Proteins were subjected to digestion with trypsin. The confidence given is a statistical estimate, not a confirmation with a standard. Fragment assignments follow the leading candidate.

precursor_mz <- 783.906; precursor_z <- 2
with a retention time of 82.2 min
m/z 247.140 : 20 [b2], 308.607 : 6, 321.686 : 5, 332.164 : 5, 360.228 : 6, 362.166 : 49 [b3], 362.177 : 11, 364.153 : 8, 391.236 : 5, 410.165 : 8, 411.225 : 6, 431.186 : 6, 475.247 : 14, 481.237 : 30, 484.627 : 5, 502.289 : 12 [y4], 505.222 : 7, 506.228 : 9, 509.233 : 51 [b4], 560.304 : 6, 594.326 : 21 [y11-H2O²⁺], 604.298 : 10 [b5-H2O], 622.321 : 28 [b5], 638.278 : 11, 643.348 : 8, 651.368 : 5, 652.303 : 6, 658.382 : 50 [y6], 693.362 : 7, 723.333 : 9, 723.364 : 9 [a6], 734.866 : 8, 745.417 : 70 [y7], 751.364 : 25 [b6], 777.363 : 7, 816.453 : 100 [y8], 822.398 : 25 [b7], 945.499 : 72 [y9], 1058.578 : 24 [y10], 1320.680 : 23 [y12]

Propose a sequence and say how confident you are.
* VFDFLEASGVDVLR [firm]

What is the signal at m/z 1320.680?
The ion y12 gives the peak at m/z 1320.680; it corresponds to the last 12 residues (DFLEASGVDVLR), charge 1+.